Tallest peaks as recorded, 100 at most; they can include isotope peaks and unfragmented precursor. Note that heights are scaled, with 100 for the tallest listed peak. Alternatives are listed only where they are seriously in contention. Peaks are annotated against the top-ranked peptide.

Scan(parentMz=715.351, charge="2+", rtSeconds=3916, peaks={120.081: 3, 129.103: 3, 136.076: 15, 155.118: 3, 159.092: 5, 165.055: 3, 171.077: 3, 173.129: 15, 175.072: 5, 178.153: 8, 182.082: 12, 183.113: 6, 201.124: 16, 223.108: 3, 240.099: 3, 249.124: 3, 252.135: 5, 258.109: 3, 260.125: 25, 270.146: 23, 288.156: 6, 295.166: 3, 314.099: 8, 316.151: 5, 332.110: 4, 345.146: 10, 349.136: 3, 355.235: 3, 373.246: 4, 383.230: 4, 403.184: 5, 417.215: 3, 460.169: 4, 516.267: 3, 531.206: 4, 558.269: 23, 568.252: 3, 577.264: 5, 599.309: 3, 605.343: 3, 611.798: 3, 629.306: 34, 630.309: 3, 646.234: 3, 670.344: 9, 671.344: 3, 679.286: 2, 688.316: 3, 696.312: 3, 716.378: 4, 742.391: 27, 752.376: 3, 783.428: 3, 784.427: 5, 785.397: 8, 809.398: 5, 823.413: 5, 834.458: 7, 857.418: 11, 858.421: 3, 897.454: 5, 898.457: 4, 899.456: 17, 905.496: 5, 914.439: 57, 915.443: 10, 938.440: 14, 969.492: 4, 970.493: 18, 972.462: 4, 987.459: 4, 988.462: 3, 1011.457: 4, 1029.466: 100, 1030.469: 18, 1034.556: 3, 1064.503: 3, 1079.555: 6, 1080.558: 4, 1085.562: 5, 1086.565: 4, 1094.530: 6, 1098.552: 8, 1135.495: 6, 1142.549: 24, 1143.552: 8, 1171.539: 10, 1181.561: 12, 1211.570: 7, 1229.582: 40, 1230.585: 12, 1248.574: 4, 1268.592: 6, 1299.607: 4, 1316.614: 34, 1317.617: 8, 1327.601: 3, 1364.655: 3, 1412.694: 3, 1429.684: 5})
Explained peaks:
- immonium Y, 136.076
- a2, 173.129
- SS internal, 175.072
- y1, 182.082
- b2-H2O, 183.113
- b2, 201.124
- b3-H2O, 270.146
- b3, 288.156
- SLD internal, 316.151
- y2, 345.146
- b4-H2O, 383.230
- SSLD internal, 403.184
- b5, 516.267
- y4, 558.269
- y5, 629.306
- y5 isotope, 630.309
- b7, 688.316
- y6, 742.391
- y7, 857.418
- y7 isotope, 858.421
- y8, 914.439
- y8 isotope, 915.443
- y9-H2O, 1011.457
- y9, 1029.466
- y9 isotope, 1030.469
- b11, 1085.562
- b11 isotope, 1086.565
- y10, 1142.549
- y10 isotope, 1143.552
- y11-H2O, 1211.570
- y11, 1229.582
- y11 isotope, 1230.585
- y12, 1316.614
- y12 isotope, 1317.617
Likeliest peptide: LSSLDGDLAGRYY (0.99)
Mods: none; Chemical formula: C63H96N16O22; Backbone bonds with an ion: 11 of 12; Stretches of unproven order: G10-R11
Likely interfering peptide: DSEQADIARM(ox)LY (2+), giving y2 295.166, b3 332.110, b4 460.169, b5 531.206, b6 646.234, y7 897.454

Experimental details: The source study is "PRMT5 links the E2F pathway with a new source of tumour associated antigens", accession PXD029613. The sample analysed here came from Homo sapiens. HLA class I complexes immunoprecipitated with W6/32 antibody, eluted with acetic acid, peptides separated on ProSwift RP-1S into two pooled fractions (even/odd), label-free, Orbitrap Fusion Lumos. Sample conditions: strain: HCT116; material: colon cancer cells. No enzymatic digestion preceded the measurement of these peptides. Instrument = Orbitrap Fusion Lumos.